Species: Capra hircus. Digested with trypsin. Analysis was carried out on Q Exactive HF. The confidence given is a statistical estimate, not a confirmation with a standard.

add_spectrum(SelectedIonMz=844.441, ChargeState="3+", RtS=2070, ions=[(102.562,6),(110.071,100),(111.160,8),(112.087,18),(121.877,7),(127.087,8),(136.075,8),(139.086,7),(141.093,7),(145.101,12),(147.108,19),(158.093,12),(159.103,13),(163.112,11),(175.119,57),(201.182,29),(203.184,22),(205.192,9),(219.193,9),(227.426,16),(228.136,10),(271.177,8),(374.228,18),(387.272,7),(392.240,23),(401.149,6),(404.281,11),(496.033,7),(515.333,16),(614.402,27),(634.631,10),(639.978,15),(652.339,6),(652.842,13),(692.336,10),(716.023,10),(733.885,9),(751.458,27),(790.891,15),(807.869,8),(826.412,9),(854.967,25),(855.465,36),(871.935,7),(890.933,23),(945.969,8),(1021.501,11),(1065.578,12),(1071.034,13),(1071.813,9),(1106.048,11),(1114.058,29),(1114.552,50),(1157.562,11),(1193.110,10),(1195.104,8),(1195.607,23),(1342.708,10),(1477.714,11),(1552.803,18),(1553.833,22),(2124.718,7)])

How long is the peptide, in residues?
Length: 20 residues.

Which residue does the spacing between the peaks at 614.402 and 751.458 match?
Gap: 137.056 | Match: histidine (H) | Residue mass: 137.059

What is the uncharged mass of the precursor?
The neutral mass is 2530.301 Da, from (m/z − 1.00728) × 3.

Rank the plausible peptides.
1) [iTRAQ8plex]-SVGC[Carbamidomethyl]DRPINYNAEHVGAVLR, probability 0.99

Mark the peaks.
imm. H = 110.071, imm. R-NH3 = 112.087, imm. Y = 136.075, y1-NH3+ = 158.093, y1+ = 175.119, int IN = 228.136, y2-NH3+ = 271.177, y3+ = 387.272, b1+ = 392.240, y5+ = 515.333, y6+ = 614.402, b9++ = 652.339, b10++ = 733.885, y7+ = 751.458, b11++ = 790.891, b12++ = 826.412, y15++ = 854.967, y15++ iso1 = 855.465, b13++ = 890.933, y10+ = 1065.578, b18-NH3++ = 1114.058, b18-NH3++ iso1 = 1114.552, y12+ = 1342.708, y14+ = 1552.803